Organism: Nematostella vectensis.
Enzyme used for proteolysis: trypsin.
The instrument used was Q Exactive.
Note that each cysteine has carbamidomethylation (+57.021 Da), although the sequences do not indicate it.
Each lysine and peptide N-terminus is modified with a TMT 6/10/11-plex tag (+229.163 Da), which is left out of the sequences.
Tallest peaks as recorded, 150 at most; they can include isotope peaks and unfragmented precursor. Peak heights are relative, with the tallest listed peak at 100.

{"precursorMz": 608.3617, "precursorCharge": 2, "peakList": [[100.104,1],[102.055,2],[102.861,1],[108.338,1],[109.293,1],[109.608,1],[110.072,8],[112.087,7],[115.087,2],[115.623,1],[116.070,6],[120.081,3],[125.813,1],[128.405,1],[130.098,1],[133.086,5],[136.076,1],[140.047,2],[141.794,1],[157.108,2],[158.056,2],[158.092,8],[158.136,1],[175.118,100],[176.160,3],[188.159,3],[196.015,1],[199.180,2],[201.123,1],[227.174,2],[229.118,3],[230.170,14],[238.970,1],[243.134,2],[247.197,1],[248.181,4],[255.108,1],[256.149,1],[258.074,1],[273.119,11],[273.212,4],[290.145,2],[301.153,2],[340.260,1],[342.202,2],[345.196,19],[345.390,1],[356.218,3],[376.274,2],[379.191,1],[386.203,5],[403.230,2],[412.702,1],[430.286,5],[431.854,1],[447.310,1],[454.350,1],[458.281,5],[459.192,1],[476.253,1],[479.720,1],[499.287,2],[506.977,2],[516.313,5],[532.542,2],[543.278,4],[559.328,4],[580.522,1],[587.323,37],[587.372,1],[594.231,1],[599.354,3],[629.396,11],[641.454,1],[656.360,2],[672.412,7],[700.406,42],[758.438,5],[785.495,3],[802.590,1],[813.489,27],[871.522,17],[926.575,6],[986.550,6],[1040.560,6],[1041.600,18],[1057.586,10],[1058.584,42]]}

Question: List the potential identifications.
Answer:
- DIEIIIDR (99%)

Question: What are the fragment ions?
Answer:
y1 175.118
b4 700.406
b3 587.323
b5 813.489
b1 345.196
b7 1041.600
y7 871.522
tag ion 230.170
y2-NH3 273.119
y5 629.396
y1-NH3 158.092
immonium R-NH3 112.087
a4 672.412
b6 926.575
b2 458.281
y6 758.438
y3-NH3 386.203
a2 430.286
y4 516.313
a3 559.328
internal IEI 356.218
internal ID 229.118
parent-H2O 2+ 599.354
a5 785.495
y2 290.145
internal IID 342.202
y1-H2O 157.108
internal IE 243.134
immonium E 102.055
y3 403.230
internal II-CO 199.180
y4-NH3 499.287
internal II 227.174
internal ID-CO 201.123
internal III 340.260

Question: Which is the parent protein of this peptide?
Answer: Cadherin 1 (A0A4Y6A8A5), residues 3720 to 3727; it is shared, with other genes numbering 1.

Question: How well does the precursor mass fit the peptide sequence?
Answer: +1.2 ppm, based on a calculated m/z of 608.3609.